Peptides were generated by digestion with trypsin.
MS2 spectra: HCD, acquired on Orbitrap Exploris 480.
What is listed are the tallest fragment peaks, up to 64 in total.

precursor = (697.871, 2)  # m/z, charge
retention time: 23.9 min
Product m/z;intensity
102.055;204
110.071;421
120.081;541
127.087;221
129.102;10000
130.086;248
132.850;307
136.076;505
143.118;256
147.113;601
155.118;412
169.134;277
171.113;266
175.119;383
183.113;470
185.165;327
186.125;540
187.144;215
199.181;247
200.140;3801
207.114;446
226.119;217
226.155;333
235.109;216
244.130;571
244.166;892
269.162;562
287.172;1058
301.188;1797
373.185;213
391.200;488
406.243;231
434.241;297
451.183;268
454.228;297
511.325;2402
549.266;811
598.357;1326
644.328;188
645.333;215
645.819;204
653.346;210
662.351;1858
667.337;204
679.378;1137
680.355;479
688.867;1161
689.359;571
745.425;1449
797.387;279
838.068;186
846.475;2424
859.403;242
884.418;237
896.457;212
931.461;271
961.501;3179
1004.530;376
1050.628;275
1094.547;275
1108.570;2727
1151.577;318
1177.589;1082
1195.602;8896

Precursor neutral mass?
By the relation M = (m/z − 1.00728) × 2, M is 1393.727 Da.

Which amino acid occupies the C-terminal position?
K (lysine).

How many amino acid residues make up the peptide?
13 residues long.

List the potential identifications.
* AKSFDTFSPIGPK [0.99]

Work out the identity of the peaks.
imm(F) 120.081; y1-H2O 129.102; y1-NH3 130.086; internal IG-CO 143.118; y1 147.113; internal IG 171.113; b2-NH3 183.113; b2 200.140; internal SF-CO 207.114; y2-H2O 226.155; internal SF 235.109; y2 244.166; b3-H2O 269.162; b3 287.172; y3 301.188; a4 406.243; b4 434.241; internal SFDT 451.183; y5 511.325; b5 549.266; y6 598.357; y12-H2O²⁺ 653.346; y12²⁺ 662.351; prec-H2O²⁺ 688.867; prec-NH3²⁺ 689.359; y7 745.425; b7 797.387; y8 846.475; b8 884.418; y9 961.501; b10 1094.547; y10 1108.570; b11 1151.577; y11-H2O 1177.589; y11 1195.602